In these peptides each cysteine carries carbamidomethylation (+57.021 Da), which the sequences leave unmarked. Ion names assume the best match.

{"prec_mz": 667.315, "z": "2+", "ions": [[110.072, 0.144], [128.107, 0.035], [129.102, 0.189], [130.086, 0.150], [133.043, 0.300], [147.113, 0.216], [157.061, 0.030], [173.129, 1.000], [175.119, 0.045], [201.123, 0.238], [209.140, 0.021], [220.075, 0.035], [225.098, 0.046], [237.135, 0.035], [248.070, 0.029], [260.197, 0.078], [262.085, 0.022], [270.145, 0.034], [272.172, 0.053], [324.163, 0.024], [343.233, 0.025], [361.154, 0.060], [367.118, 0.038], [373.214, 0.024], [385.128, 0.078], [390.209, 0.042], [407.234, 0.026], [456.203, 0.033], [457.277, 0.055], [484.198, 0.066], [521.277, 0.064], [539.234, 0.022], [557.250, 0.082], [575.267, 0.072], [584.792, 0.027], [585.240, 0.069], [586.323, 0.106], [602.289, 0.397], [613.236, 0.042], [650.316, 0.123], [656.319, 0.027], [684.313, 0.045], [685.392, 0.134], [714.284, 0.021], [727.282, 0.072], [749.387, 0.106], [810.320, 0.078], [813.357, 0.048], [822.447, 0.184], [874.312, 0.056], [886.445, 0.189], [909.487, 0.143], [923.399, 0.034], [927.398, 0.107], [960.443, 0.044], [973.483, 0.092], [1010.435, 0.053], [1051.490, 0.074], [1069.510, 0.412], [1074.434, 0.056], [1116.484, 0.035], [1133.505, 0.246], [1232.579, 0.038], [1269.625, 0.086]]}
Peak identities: 173.129 is a2, 1069.510 is y9-CH4SO, 133.043 is immonium C(cam), 1133.505 is y9, 201.123 is b2, 147.113 is y1, 886.445 is y7, 129.102 is y1-H2O, 822.447 is y7-CH4SO, 130.086 is y1-NH3, 110.072 is immonium H, 685.392 is y6-CH4SO, 650.316 is y5, 927.398 is b8, 749.387 is y6, 586.323 is y5-CH4SO, 973.483 is y8, 557.250 is a5, 385.128 is internal CSH, 260.197 is y2, 585.240 is b5, 484.198 is internal VCSH, 521.277 is y4, 361.154 is b3, 1074.434 is b9, 457.277 is y4-CH4SO, 1010.435 is b9-CH4SO, 813.357 is b7, 225.098 is internal SH, 684.313 is b6, 390.209 is y3-NH3, 1232.579 is y10, 367.118 is internal CSH-H2O, 220.075 is internal CS-CO, 237.135 is internal HV, 1116.484 is y9-NH3, 248.070 is internal CS, 656.319 is a6, 407.234 is y3, 343.233 is y3-CH4SO, 262.085 is internal NM[Oxidation], 209.140 is internal HV-CO
Proposed peptide: TVCSHVENM[Oxidation]IK, confident
PTMs: oxidation on M9
Molecular formula: C54H92N16O19S2
Order taken from the database: none

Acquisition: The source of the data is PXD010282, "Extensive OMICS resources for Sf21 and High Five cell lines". The study covers Spodoptera frugiperda and Trichoplusia ni. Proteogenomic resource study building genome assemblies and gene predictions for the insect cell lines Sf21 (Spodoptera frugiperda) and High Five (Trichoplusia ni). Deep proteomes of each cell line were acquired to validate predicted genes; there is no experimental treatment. Sample conditions: strain: Sf21; material: cells; extract: tryptic peptides, high pH reversed-phase prefractionated; method: MaxQuant Andromeda peak list, HCD FTMS. Proteolysis: trypsin. Fragment m/z values are singly charged equivalents where a charge could be assigned, and as recorded otherwise.